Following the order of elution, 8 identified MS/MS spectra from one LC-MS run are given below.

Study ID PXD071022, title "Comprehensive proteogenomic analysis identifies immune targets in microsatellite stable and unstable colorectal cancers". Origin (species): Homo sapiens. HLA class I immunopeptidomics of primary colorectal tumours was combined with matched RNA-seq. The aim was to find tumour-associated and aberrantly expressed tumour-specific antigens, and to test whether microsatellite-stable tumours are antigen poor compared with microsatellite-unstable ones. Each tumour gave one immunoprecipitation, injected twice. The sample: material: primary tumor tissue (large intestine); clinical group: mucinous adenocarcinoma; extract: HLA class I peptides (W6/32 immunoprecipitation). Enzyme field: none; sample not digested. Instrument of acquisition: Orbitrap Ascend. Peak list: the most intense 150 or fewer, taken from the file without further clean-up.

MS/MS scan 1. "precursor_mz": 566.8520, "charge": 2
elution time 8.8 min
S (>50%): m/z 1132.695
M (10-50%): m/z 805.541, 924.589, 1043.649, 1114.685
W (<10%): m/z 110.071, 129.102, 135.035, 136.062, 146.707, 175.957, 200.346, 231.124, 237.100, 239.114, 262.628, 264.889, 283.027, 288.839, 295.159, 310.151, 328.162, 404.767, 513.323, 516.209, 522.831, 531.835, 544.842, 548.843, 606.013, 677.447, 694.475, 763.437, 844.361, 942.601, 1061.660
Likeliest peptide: VPRKPVKHTA
Conf.: very likely, 90%
Neutral mass: 1131.689 Da; Order not fixed by the main ion series: V1-V6
Marked peaks: [(110.071, "imm H"), (310.151, "y(3)-H2O+"), (328.162, "y(3)+"), (513.323, "b(9)-H2O++"), (677.447, "b(6)+"), (805.541, "b(7)+"), (924.589, "b(8)-H2O+"), (942.601, "b(8)+"), (1043.649, "b(9)+"), (1132.695, "precursor+")]

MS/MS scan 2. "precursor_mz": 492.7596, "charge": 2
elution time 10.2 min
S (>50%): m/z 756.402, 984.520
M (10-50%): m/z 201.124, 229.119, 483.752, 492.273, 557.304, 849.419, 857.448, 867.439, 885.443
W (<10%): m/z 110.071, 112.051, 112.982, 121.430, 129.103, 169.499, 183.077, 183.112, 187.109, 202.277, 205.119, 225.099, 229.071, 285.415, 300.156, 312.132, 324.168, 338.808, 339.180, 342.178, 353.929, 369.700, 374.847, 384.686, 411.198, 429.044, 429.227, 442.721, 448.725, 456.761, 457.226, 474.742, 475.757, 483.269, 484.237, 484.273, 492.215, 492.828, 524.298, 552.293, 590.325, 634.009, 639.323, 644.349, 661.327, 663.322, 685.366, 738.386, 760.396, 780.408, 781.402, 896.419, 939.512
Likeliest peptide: VEAQKSHSV
Conf.: near certain, 99%
Neutral mass: 983.505 Da; Order not fixed by the main ion series: K5-S6
Marked peaks: [(110.071, "imm H"), (187.109, "y(2)-H2O+"), (201.124, "a(2)+"), (205.119, "y(2)+"), (225.099, "int(SH)"), (229.119, "b(2)+"), (300.156, "b(3)+"), (312.132, "int(SHS)"), (324.168, "y(3)-H2O+"), (342.178, "y(3)+"), (369.700, "y(7)-H2O++"), (411.198, "y(4)-H2O+"), (483.752, "precursor-H2O++"), (557.304, "y(5)+"), (685.366, "y(6)+"), (738.386, "y(7)-H2O+"), (756.402, "y(7)+"), (780.408, "b(7)+"), (849.419, "b(8)-H2O+"), (867.439, "b(8)+"), (885.443, "y(8)+"), (984.520, "precursor+")]

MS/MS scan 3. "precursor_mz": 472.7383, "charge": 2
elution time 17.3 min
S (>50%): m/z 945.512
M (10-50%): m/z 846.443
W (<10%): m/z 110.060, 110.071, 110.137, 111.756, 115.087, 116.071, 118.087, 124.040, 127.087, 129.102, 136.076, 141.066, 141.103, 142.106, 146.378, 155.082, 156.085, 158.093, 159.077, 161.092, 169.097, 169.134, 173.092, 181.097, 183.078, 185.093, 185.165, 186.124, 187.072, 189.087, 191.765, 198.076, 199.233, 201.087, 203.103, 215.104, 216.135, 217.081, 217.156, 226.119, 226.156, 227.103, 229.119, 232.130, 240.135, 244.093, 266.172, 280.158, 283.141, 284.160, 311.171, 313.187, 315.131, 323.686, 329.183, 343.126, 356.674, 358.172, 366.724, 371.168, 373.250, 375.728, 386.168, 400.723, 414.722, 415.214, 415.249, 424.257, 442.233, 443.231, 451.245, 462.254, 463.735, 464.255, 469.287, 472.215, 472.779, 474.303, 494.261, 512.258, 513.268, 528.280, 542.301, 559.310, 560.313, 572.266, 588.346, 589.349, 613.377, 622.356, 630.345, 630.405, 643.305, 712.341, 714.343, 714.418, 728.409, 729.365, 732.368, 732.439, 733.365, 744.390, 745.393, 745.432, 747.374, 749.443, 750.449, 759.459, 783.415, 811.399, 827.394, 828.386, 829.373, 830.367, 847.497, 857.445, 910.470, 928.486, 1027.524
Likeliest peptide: AENAPSKEV
Conf.: very likely, 90%
Neutral mass: 943.462 Da; Order not fixed by the main ion series: A1-E2, S6-E8
Marked peaks: [(118.087, "y(1)+"), (173.092, "a(2)+"), (183.078, "b(2)-H2O+"), (201.087, "b(2)+"), (229.119, "y(2)-H2O+"), (280.158, "y(5)++"), (315.131, "b(3)+"), (358.172, "a(4)+"), (386.168, "b(4)+"), (462.254, "y(4)+"), (463.735, "precursor-H2O++"), (559.310, "y(5)+"), (560.313, "y(5)+ isotope"), (630.345, "y(6)+"), (744.390, "y(7)+"), (745.393, "y(7)+ isotope"), (827.394, "b(8)+")]

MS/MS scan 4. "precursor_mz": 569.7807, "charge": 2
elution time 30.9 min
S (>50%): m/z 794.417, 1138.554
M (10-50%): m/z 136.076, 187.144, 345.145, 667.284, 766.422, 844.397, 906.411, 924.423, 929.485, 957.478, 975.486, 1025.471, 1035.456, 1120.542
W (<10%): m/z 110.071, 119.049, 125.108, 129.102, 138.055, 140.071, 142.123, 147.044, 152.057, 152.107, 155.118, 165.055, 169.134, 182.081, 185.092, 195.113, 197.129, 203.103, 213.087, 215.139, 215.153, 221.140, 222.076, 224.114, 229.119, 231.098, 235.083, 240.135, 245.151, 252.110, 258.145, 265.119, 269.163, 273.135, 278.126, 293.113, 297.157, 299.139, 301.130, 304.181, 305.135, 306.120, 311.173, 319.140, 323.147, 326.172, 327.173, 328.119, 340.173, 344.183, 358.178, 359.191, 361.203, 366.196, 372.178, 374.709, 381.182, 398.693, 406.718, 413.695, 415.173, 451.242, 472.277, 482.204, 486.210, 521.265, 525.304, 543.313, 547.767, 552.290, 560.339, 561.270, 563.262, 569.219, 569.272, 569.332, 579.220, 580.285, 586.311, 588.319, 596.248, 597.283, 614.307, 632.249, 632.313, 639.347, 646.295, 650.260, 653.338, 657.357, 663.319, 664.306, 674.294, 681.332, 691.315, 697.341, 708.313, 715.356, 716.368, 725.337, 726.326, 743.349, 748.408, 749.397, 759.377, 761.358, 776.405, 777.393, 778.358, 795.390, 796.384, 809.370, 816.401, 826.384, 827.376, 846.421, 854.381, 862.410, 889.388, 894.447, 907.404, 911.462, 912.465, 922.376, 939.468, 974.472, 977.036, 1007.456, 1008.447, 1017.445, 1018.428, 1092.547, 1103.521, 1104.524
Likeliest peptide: LTEKANHYY
Conf.: near certain, 99%
Neutral mass: 1137.547 Da; Order not fixed by the main ion series: none
Marked peaks: [(110.071, "imm H"), (136.076, "imm Y"), (182.081, "y(1)+"), (187.144, "a(2)+"), (197.129, "b(2)-H2O+"), (203.103, "int(TE-CO)"), (213.087, "int(TE-H2O)"), (215.139, "b(2)+"), (224.114, "int(NH-CO)"), (231.098, "int(TE)"), (240.135, "int(EK-H2O)"), (252.110, "int(NH)"), (258.145, "int(EK)"), (273.135, "int(HY-CO)"), (301.130, "int(HY)"), (323.147, "int(ANH)"), (326.172, "b(3)-H2O+"), (327.173, "b(3)-H2O+ isotope"), (344.183, "b(3)+"), (345.145, "y(2)+"), (359.191, "int(TEK)"), (415.173, "int(NHY)"), (451.242, "int(KANH)"), (472.277, "b(4)+"), (482.204, "y(3)+"), (486.210, "int(ANHY)"), (525.304, "b(5)-H2O+"), (543.313, "b(5)+"), (561.270, "precursor-NH3++"), (579.220, "y(4)-NH3+"), (596.248, "y(4)+"), (639.347, "b(6)-H2O+"), (650.260, "y(5)-NH3+"), (657.357, "b(6)+"), (667.284, "y(5)+"), (766.422, "a(7)+"), (776.405, "b(7)-H2O+"), (777.393, "b(7)-NH3+"), (778.358, "y(6)-NH3+"), (794.417, "b(7)+"), (906.411, "y(7)-H2O+"), (924.423, "y(7)+"), (929.485, "a(8)+"), (939.468, "b(8)-H2O+"), (957.478, "b(8)+"), (1007.456, "y(8)-H2O+"), (1008.447, "y(8)-NH3+"), (1025.471, "y(8)+"), (1138.554, "precursor+")]

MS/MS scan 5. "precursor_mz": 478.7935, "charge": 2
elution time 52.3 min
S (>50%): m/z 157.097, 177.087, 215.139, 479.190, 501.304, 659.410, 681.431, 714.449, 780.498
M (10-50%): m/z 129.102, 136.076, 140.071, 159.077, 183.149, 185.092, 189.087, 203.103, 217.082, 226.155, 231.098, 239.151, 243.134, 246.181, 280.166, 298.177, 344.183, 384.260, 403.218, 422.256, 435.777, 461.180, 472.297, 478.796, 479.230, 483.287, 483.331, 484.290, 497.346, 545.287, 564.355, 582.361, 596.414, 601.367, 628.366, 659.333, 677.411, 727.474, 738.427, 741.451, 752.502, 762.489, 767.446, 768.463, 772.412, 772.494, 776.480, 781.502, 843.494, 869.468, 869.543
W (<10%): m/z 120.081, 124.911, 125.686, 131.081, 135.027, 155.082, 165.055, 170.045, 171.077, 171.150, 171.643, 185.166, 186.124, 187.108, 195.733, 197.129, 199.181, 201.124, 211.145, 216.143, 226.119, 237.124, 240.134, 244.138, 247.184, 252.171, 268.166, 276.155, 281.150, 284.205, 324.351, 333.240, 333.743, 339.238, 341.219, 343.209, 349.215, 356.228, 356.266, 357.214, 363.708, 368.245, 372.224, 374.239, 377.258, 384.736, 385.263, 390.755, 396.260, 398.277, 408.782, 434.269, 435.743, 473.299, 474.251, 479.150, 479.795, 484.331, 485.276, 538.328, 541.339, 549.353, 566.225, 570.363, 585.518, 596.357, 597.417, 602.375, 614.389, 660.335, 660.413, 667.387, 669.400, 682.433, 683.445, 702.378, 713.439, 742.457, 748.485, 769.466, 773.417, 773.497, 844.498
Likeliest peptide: SPIGKVVVSA
Conf.: near certain, 99%
Neutral mass: 955.572 Da; Order not fixed by the main ion series: G4-V6
Marked peaks: [(157.097, "a(2)+"), (159.077, "y(2)-H2O+"), (177.087, "y(2)+"), (185.092, "b(2)+"), (268.166, "int(PIG)"), (276.155, "y(3)+"), (280.166, "b(3)-H2O+"), (298.177, "b(3)+"), (341.219, "b(7)++"), (357.214, "y(4)-H2O+"), (384.260, "int(GKVV)"), (385.263, "int(GKVV) isotope"), (390.755, "b(8)++"), (396.260, "int(PIGK)"), (398.277, "int(IGKV)"), (434.269, "b(9)++"), (478.796, "precursor++"), (564.355, "b(6)-H2O+"), (582.361, "b(6)+"), (659.410, "y(7)+"), (660.413, "y(7)+ isotope"), (681.431, "b(7)+"), (682.433, "b(7)+ isotope"), (752.502, "a(8)+"), (762.489, "b(8)-H2O+"), (772.494, "y(8)+"), (773.497, "y(8)+ isotope"), (780.498, "b(8)+"), (781.502, "b(8)+ isotope"), (869.543, "y(9)+")]

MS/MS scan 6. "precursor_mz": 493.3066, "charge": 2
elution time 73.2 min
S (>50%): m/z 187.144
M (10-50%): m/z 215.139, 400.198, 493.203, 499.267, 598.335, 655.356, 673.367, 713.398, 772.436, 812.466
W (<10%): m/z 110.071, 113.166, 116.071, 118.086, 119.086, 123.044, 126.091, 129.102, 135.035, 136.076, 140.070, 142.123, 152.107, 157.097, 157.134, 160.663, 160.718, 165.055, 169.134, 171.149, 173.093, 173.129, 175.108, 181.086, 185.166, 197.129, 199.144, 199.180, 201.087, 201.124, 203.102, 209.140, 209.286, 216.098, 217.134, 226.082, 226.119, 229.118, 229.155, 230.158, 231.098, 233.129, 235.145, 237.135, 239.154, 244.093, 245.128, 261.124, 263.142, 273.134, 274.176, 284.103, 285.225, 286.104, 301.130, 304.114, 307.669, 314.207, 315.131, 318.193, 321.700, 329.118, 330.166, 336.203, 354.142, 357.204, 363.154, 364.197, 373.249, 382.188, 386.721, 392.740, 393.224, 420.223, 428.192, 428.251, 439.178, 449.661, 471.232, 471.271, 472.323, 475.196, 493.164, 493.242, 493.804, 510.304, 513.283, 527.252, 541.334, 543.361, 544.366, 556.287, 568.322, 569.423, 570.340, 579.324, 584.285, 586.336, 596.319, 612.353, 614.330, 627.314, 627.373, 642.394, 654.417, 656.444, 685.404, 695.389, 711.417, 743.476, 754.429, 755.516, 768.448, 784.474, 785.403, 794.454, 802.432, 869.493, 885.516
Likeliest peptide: TEVLAVRVV
Conf.: very likely, 90%
Neutral mass: 984.599 Da; Order not fixed by the main ion series: T1-E2, V6-V8
Marked peaks: [(118.086, "y(1)+"), (199.144, "y(2)-H2O+"), (203.102, "a(2)+"), (231.098, "b(2)+"), (330.166, "b(3)+"), (472.323, "y(4)+"), (543.361, "y(5)+"), (544.366, "y(5)+ isotope"), (656.444, "y(6)+"), (755.516, "y(7)+")]
Likely co-fragmented peptide: TLVYHVVGV/2 at m/z 493.79, with y(2)+ 175.108, b(2)+ 215.139, y(3)+ 274.176, b(3)+ 314.207, y(5)+ 510.304, b(5)+ 614.330, y(6)+ 673.367, b(6)+ 713.398, y(7)+ 772.436, b(7)+ 812.466, b(8)+ 869.493, y(8)+ 885.516

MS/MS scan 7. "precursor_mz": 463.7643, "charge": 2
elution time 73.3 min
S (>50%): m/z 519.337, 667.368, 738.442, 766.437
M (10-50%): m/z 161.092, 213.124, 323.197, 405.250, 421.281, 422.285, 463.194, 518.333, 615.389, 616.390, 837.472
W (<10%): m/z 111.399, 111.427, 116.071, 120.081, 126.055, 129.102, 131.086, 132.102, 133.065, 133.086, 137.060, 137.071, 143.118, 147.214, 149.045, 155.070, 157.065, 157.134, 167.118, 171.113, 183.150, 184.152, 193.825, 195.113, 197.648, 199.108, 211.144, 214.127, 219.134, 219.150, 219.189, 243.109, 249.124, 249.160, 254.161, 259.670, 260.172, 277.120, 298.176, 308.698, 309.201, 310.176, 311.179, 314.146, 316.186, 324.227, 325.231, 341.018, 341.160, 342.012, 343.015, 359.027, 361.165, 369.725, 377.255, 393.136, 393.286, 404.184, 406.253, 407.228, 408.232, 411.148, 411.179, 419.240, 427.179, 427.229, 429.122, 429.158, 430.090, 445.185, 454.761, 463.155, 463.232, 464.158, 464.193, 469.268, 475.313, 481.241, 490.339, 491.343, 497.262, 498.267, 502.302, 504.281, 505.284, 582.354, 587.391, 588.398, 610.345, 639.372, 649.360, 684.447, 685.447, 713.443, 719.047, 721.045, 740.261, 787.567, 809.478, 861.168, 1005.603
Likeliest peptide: RPGWLGVAA
Conf.: near certain, 99%
Neutral mass: 925.514 Da; Order not fixed by the main ion series: R1-P2, G3-W4
Marked peaks: [(161.092, "y(2)+"), (254.161, "b(2)+"), (341.160, "int(PGW)"), (419.240, "b(8)++"), (454.761, "precursor-H2O++"), (469.268, "a(4)+"), (497.262, "b(4)+"), (498.267, "b(4)+ isotope"), (582.354, "a(5)+"), (610.345, "b(5)+"), (639.372, "a(6)+"), (649.360, "b(6)-H2O+"), (667.368, "b(6)+"), (738.442, "a(7)+"), (766.437, "b(7)+"), (809.478, "a(8)+"), (837.472, "b(8)+")]

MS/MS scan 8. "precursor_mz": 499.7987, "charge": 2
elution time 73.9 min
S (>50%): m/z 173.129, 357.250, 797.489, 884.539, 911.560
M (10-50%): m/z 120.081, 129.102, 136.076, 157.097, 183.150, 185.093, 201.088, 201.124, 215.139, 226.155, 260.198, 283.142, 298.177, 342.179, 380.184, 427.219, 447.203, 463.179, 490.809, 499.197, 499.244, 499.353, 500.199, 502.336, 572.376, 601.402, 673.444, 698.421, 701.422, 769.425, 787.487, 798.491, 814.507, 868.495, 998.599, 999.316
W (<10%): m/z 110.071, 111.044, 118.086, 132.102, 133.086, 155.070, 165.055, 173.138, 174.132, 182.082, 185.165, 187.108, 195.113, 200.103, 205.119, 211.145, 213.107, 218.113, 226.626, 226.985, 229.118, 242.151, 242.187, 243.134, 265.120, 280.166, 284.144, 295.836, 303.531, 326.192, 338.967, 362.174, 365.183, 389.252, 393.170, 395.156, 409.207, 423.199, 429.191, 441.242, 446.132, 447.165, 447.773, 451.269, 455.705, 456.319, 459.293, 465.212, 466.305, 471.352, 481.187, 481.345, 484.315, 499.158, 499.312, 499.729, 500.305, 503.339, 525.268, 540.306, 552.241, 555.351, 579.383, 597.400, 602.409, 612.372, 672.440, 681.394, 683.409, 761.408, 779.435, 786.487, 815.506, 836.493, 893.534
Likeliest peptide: SPLELKIQA
Conf.: near certain, 99%
Neutral mass: 997.583 Da; Order not fixed by the main ion series: K6-I7, Q8-A9
Marked peaks: [(157.097, "a(2)+"), (185.093, "b(2)+"), (200.103, "y(2)-H2O+"), (201.088, "y(2)-NH3+"), (218.113, "y(2)+"), (280.166, "b(3)-H2O+"), (298.177, "b(3)+"), (326.192, "b(6)-NH3++"), (409.207, "b(4)-H2O+"), (427.219, "b(4)+"), (447.773, "y(8)-NH3++"), (459.293, "y(4)+"), (484.315, "int(LELK)"), (540.306, "b(5)+"), (555.351, "y(5)-NH3+"), (572.376, "y(5)+"), (683.409, "y(6)-H2O+"), (701.422, "y(6)+"), (814.507, "y(7)+"), (815.506, "y(7)+ isotope"), (911.560, "y(8)+")]
Likely co-fragmented peptide: LPNAVITRI/2 at m/z 498.81, with y(1)+ 132.102, b(2)+ 211.145, y(3)+ 389.252, y(4)+ 502.336, y(5)+ 601.402, y(6)+ 672.440, y(7)+ 786.487